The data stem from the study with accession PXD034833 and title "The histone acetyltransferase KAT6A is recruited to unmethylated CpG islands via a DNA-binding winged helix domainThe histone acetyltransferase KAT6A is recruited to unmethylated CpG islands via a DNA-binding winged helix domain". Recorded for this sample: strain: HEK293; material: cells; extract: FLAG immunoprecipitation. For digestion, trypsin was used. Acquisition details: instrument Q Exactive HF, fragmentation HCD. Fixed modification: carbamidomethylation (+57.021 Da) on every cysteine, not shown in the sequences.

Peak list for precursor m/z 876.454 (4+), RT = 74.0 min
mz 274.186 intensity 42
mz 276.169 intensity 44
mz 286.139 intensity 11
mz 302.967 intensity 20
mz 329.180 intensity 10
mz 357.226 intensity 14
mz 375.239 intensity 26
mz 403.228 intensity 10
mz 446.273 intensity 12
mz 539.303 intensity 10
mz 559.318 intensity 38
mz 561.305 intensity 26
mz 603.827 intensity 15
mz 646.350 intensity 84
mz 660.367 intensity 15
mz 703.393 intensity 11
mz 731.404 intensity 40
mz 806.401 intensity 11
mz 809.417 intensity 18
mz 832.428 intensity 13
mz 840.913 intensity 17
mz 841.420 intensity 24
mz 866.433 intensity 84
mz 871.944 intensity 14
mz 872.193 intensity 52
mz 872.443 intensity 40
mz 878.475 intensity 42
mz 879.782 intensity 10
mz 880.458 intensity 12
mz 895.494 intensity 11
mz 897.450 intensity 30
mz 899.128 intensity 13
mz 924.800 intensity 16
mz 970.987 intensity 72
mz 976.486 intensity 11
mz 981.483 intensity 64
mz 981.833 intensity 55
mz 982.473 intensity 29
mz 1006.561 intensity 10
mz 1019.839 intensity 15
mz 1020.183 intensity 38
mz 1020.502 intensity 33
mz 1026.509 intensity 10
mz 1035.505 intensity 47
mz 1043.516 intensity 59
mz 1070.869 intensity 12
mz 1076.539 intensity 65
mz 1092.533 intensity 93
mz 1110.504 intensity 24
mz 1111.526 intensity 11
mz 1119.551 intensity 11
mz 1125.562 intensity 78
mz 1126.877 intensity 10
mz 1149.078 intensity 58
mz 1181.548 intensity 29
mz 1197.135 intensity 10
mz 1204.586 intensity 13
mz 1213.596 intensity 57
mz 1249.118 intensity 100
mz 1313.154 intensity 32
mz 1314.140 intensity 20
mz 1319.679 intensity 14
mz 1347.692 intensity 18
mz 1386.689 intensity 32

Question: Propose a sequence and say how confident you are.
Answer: KFVADGIFKAELNEFLTRELAEDGYSGVEVR - 0.99

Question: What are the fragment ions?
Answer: y2 at 274.186, y3 at 403.228, y5 at 559.318, y6 at 646.350, y7 at 809.417, y8 at 866.433, y10 at 1110.504, y11 at 1181.548, y15^2 at 840.913, y16^2 at 897.450, y17^2 at 970.987, y18^2 at 1035.505, y19^2 at 1092.533, y20^2 at 1149.078, y21^2 at 1213.596, y22^2 at 1249.118, y23^2 at 1313.154, y24^2 at 1386.689, y24^3 at 924.800, y27^3 at 1019.839, y28^3 at 1043.516, y29^3 at 1076.539, y30^3 at 1125.562, b2 at 276.169, b3 at 375.239, b4 at 446.273, b5 at 561.305, b7 at 731.404, b8 at 878.475, b9 at 1006.561, b10^2 at 539.303, b11^2 at 603.827, b12^2 at 660.367, b21^2 at 1197.135, b23^3 at 879.782, b24^2 at 1347.692, y18-18^2 at 1026.509, y21-18^2 at 1204.586, b3-18 at 357.226, precursor-18^4 at 871.944, precursor-17^4 at 872.193, int. VAD at 286.139, int. KAE at 329.180, y15^2 iso1 at 841.420, precursor-17^4 iso1 at 872.443

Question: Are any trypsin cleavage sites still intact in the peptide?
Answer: The peptide has 3, after K1, K9 and R18.

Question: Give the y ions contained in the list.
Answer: y2, y3, y5, y6, y7, y8, y10, y11, y15, y16, y17, y18, y19, y20, y21, y22, y23, y24, y27, y28, y29 and y30.

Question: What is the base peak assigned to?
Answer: The ion y22^2 accounts for m/z 1249.118: the last 22 residues (AELNEFLTRELAEDGYSGVEVR), charge 2+.

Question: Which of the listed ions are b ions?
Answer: b2, b3, b4, b5, b7, b8, b9, b10, b11, b12, b21, b23 and b24.